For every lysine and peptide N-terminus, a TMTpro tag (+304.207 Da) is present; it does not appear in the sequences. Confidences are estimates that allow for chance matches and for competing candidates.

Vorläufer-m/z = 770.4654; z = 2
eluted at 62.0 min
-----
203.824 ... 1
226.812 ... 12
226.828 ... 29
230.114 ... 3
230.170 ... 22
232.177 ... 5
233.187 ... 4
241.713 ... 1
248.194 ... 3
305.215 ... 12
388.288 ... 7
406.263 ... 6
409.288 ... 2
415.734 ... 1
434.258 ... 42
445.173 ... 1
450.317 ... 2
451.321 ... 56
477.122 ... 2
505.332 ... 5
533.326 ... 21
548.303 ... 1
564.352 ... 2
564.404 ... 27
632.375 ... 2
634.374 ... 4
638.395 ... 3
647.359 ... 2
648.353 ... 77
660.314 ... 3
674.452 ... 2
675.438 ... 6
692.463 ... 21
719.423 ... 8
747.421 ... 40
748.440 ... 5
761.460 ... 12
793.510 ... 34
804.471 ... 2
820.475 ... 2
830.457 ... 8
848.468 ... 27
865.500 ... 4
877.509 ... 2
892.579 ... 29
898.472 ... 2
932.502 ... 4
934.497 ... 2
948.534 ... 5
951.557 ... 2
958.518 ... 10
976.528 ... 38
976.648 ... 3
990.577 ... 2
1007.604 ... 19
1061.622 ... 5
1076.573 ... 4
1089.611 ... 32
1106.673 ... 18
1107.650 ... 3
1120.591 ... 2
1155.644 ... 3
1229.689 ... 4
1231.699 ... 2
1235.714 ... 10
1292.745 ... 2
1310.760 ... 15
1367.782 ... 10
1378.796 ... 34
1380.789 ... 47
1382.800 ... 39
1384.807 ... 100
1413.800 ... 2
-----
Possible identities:
* EVDVTQLK, almost certain, 99%
Modifications: only the fixed ones
Matched intensity: 58%
Fragment matches: 451.321 is y1 | 564.404 is y2 | 692.463 is y3 | 793.510 is y4 | 892.579 is y5 | 1007.604 is y6 | 1106.673 is y7 | 434.258 is b1 | 533.326 is b2 | 648.353 is b3 | 747.421 is b4 | 848.468 is b5 | 976.528 is b6 | 1089.611 is b7 | 674.452 is y3-H2O | 675.438 is y3-NH3 | 990.577 is y6-NH3 | 830.457 is b5-H2O | 958.518 is b6-H2O | 406.263 is a1 | 505.332 is a2 | 719.423 is a4 | 820.475 is a5 | 948.534 is a6 | 1061.622 is a7 | 761.460 is p-H2O²⁺ | 230.114 is internal TQ | 305.215 is whole tag

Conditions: Protease: trypsin. Note that the instrument was Orbitrap Fusion Lumos.